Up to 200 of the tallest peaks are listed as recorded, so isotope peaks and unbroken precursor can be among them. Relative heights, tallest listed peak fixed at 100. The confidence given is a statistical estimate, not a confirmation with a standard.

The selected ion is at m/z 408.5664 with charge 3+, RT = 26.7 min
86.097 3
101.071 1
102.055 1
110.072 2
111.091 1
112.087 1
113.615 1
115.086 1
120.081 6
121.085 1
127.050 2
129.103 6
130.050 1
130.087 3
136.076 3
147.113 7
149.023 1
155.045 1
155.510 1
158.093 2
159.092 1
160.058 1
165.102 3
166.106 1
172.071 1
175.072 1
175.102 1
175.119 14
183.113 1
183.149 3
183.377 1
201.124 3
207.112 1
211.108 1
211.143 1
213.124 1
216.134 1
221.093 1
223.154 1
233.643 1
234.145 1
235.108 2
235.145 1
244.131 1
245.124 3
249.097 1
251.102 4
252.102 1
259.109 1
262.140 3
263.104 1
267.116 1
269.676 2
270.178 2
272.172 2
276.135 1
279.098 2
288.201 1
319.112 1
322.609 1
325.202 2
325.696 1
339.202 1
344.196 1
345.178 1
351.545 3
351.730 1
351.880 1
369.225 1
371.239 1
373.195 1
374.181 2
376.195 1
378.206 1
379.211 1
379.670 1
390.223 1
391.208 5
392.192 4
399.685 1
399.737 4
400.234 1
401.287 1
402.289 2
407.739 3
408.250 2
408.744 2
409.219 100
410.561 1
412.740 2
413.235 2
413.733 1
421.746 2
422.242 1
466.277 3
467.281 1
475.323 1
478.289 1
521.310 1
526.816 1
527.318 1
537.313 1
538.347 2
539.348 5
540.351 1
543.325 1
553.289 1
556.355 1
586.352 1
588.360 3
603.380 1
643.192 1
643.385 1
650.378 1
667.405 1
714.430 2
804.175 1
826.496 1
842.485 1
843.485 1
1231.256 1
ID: GNPIQASGKVPR [confident]
Elemental formula: C52H90N18O16
Calculated monoisotopic mass: 1222.6782 Da
Precursor error: -0.7 ppm
Matched intensity: 16%
Bond coverage: 9 of 11
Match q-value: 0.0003
Neutral mass: 1222.677 Da
Ions assigned:
  175.119 y1
  86.097 imm(L/I)
  351.545 y10+++
  413.235 y8-NH3++
  714.430 y7
  272.172 y2
  158.093 y1-NH3
  421.746 y8++
  412.740 y8-H2O++
  478.289 y9++
  155.045 b2-NH3
  172.071 b2
  842.485 y8
  643.385 y6
  526.816 y10++
  351.880 y10+++ isotope
  371.239 y3
  112.087 imm(R-NH3)
  413.733 y8-NH3++ isotope
  556.355 y5
  101.071 imm(Q)
  252.102 b3-NH3
  339.202 internal PIQ
  843.485 y8 isotope
  527.318 y10++ isotope
  344.196 internal ASGK

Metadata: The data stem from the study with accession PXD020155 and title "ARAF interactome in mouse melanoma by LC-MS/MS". Sample origin: Mus musculus. Experimental condition: strain: NRAS-mutated mouse melanoma cells; material: cultured melanoma cells; medium: HAM F-12 with 10% fetal bovine serum; extract: anti-ARAF immunoprecipitation, on-bead tryptic digest. Proteins were proteolysed with trypsin. The instrument in this experiment was Q Exactive HF-X; ions were fragmented by HCD.